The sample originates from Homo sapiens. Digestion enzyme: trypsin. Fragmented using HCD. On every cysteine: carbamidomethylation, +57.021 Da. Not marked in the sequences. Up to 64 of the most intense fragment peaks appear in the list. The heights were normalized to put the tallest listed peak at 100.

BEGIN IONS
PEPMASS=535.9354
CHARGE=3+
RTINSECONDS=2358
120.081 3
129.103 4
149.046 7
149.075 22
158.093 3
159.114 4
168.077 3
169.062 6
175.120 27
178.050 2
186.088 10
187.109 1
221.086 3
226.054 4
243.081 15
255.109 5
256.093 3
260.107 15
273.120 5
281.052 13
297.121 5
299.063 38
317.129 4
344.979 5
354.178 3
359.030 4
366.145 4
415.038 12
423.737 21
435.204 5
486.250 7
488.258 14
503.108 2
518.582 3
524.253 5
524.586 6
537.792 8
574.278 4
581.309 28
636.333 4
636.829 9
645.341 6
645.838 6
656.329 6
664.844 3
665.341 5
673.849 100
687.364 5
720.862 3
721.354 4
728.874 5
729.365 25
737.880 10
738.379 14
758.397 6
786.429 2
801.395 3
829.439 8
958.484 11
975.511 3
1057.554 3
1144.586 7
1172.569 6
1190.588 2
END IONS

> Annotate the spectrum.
{"158.093": "y1-NH3+", "159.114": "internal SV-CO", "175.120": "y1+", "186.088": "internal QG", "187.109": "internal SV", "243.081": "b2-NH3+", "255.109": "internal GQS-H2O", "260.107": "b2+", "273.120": "internal GQS", "317.129": "b3+", "423.737": "y7++", "435.204": "y3+", "488.258": "y8++", "537.792": "y9++", "574.278": "y4-NH3+", "581.309": "y10++", "636.333": "y11-H2O++", "636.829": "y11-NH3++", "645.341": "y11++", "645.838": "y11++ iso1", "664.844": "y12-H2O++", "665.341": "y12-NH3++", "673.849": "y12++", "687.364": "y5-NH3+", "728.874": "y13-H2O++", "729.365": "y13-NH3++", "737.880": "y13++", "738.379": "y13++ iso1", "758.397": "y6-NH3+", "829.439": "y7-NH3+", "958.484": "y8-NH3+", "975.511": "y8+", "1057.554": "y9-NH3+", "1144.586": "y10-NH3+"}

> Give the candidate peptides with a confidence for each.
MQGQSVEAALRMER - 0.99

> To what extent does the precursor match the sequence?
The m/z should be 535.9327 in theory, so the error is +5.0 ppm.

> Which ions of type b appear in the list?
b2 and b3.

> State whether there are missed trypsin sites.
Number missed: 1, directly after R11.